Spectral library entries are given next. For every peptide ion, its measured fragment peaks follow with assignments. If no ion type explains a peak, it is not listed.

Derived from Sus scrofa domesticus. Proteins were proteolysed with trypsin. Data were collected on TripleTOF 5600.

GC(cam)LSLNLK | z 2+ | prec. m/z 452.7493
687.442 / 100 <y(6)>
669.422 / 5 <y(6)-H2O>
574.356 / 76 <y(5)>
487.321 / 8 <y(4)>
424.247 / 8 <y(7)^2>
374.241 / 13 <y(3)>
331.146 / 11 <b(3)>
260.194 / 7 <y(2)>
218.059 / 35 <b(2)>
201.122 / 4 <internal-LS>
190.064 / 10 <a(2)>
Posterior probability: 99%

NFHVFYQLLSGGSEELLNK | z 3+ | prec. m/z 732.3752
1162.591 / 14 <b(9)>
1049.520 / 64 <b(8)>
1033.511 / 61 <y(10)>
936.438 / 100 <b(7)>
889.467 / 14 <y(8)>
645.311 / 14 <b(5)>
616.376 / 14 <y(5)>
525.266 / 18 <b(8)^2>
498.249 / 18 <b(4)>
399.184 / 23 <b(3)>
374.235 / 15 <y(3)>
261.155 / 23 <y(2)>
120.081 / 20 <F immonium>
110.069 / 9 <H immonium>
Posterior probability: 99%

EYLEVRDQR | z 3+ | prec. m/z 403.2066
1207.610 / 17 <precursor>
1078.568 / 7 <y(8)>
915.504 / 91 <y(7)>
802.419 / 100 <y(6)>
785.394 / 5 <y(6)-NH3>
784.408 / 10 <y(6)-H2O>
673.377 / 52 <y(5)>
656.354 / 4 <y(5)-NH3>
616.295 / 2 <b(5)-H2O>
574.307 / 10 <y(4)>
557.275 / 4 <y(4)-NH3>
517.231 / 9 <b(4)-H2O>
500.247 / 22 <internal-EVRD>
449.247 / 2 <y(7)-H2O^2>
418.204 / 4 <y(3)>
388.185 / 20 <b(3)-H2O>
371.204 / 10 <internal-VRD>
360.192 / 10 <y(8)^3>
303.177 / 60 <y(2)>
293.116 / 3 <b(2)>
286.150 / 4 <y(2)-NH3>
275.102 / 7 <b(2)-H2O>
272.138 / 2 <internal-RD>
265.117 / 13 <a(2)>
243.133 / 7 <internal-LE>
215.139 / 3 <internal-LE-CO>
136.075 / 12 <Y immonium>
Posterior probability: 99%

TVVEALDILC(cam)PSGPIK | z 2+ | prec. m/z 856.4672
1412.730 / 83 <y(13)>
1283.706 / 55 <y(12)>
1212.663 / 68 <y(11)>
1099.575 / 77 <y(10)>
984.536 / 46 <y(9)>
871.470 / 93 <y(8)>
758.383 / 100 <y(7)>
598.353 / 64 <y(6)>
229.116 / 37 <internal-VE>
201.126 / 55 <b(2)>
173.126 / 18 <a(2)>
Posterior probability: 99%